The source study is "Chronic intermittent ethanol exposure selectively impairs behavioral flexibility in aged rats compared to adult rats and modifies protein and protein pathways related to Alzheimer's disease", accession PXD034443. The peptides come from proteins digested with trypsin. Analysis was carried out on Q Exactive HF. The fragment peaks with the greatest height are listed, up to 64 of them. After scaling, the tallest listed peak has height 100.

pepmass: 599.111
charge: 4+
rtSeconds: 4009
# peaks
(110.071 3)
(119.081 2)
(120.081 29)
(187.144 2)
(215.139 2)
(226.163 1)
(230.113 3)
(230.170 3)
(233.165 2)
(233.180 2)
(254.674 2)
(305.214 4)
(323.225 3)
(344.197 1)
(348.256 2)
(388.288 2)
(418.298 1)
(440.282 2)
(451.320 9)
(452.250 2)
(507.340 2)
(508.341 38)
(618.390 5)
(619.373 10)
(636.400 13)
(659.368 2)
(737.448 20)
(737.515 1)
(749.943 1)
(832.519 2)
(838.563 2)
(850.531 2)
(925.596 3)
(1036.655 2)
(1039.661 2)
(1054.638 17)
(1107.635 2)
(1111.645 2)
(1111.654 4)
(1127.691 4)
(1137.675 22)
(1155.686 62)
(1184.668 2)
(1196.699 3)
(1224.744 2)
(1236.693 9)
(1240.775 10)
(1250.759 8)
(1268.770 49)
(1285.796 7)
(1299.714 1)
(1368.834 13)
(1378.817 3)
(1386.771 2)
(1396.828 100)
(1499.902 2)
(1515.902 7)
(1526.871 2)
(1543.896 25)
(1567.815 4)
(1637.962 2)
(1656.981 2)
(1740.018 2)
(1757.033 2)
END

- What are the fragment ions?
  451.320 is y1; 226.163 is y1++; 508.341 is y2; 254.674 is y2++; 636.400 is y3; 737.448 is y4; 850.531 is y5; 737.515 is b1; 838.563 is b2; 925.596 is b3; 1054.638 is b4; 1155.686 is b5; 1268.770 is b6; 1396.828 is b7; 1543.896 is b8; 1656.981 is b9; 618.390 is y3-H2O; 619.373 is y3-NH3; 832.519 is y5-H2O; 1137.675 is b5-H2O; 1250.759 is b6-H2O; 1378.817 is b7-H2O; 1526.871 is b8-NH3; 1740.018 is b10-H2O; 1127.691 is a5; 1240.775 is a6; 1368.834 is a7; 1515.902 is a8; 187.144 is internal-TI-CO; 215.139 is internal-TI; 230.113 is internal-TQ; 120.081 is imm. F; 305.214 is cleaved tag

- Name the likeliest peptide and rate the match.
  (+304.21)-K(+304.21)TSETIQFLTQGK(+304.21)
Chance of being right: 0.99

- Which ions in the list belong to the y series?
  y1, y2, y3, y4 and y5.